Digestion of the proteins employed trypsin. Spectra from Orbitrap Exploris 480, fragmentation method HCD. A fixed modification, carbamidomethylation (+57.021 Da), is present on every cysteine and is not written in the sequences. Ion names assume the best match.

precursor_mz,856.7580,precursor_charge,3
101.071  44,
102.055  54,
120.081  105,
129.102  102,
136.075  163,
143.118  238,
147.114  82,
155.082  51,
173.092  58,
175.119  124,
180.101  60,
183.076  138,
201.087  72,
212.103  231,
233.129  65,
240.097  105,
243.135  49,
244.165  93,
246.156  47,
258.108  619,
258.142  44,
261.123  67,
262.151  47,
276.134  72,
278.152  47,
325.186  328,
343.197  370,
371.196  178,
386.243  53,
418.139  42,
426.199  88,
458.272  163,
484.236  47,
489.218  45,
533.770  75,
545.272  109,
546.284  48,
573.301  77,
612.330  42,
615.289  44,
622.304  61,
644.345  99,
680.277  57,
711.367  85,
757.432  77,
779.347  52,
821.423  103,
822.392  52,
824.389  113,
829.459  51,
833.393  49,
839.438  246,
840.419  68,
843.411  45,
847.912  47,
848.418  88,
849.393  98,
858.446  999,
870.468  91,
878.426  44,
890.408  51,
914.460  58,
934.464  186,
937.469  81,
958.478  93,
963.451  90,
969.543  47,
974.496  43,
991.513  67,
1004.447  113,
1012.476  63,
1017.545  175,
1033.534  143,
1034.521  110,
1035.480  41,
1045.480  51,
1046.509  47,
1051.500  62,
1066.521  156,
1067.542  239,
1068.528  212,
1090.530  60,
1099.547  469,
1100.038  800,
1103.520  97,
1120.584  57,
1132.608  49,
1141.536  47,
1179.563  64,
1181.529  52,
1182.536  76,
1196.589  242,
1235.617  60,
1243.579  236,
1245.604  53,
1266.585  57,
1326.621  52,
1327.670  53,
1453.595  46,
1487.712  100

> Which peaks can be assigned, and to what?
175.119: y1; 545.272: y4; 644.345: y5; 757.432: y6; 1017.545: y8; 1235.617: y10; 1487.712: y12; 822.392: y14^2+; 914.460: y16^2+; 1099.547: y20^2+; 201.087: b2; 258.108: b3; 371.196: b4; 849.393: y15-NH3^2+; 963.451: y17-NH3^2+; 1067.542: y20-CH4SO^2+; 1090.530: y20-H2O^2+; 183.076: b2-H2O; 240.097: b3-H2O; 102.055: a1; 173.092: a2; 343.197: a4; 325.186: internal GIPG; 484.236: internal PGTDL; 101.071: immonium Q; 136.075: immonium Y

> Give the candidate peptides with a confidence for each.
EAGIPGTDLAGVHDAM[Oxidation]PYLVQQNR [99%]

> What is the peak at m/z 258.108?
m/z: 258.108 | Ion: b3 | Description: the first 3 residues (EAG), charge 1+